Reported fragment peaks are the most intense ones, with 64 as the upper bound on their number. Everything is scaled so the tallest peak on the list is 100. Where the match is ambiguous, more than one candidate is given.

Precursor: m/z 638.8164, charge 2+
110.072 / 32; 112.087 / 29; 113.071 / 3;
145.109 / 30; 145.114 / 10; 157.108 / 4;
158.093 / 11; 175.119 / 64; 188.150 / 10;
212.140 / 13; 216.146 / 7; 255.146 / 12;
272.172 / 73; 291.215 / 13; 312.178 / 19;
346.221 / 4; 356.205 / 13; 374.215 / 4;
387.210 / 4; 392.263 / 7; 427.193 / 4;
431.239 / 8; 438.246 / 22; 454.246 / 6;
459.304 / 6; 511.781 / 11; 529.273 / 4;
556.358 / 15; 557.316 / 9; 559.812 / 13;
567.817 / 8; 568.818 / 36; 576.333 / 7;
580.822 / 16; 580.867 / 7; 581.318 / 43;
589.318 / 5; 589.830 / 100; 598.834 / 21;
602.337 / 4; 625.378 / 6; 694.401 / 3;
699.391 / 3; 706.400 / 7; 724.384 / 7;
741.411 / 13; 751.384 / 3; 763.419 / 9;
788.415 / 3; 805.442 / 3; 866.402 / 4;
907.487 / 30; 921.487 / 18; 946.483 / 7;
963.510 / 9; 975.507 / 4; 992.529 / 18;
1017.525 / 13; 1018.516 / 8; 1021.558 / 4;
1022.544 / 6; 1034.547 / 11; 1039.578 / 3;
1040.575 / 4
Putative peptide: [iTRAQ4plex]-AGTGPGRPS[Phospho]PR
P(correct): 0.99
Modifications: an iTRAQ 4-plex tag on the N-terminus and phosphorylation on S9 | Share of listed intensity explained: 51% | Cleavages seen: 6 of 10 | Neutral mass: 1275.618 Da
Annotation:
y1 175.119
y2 272.172
b1 216.146
b3 374.215
b4 431.239
b7 741.411
y1-H2O 157.108
y1-NH3 158.093
y2-NH3 255.146
y4-H3PO4 438.246
y8-H3PO4 805.442
y10-H3PO4 963.510
b3-H2O 356.205
b7-NH3 724.384
b9-H3PO4 907.487
b9-H3PO4^2 454.246
a1 188.150
a3 346.221
parent-H3PO4^2 589.830
immonium R-NH3 112.087
whole tag 145.109

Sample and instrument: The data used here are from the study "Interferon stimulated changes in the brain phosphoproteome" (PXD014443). Origin (species): Mus musculus. Conditions of this sample: material: primary astrocytes; extract: singly phosphorylated peptides; fraction: 2. Proteins were digested with trypsin. Recorded on Q Exactive.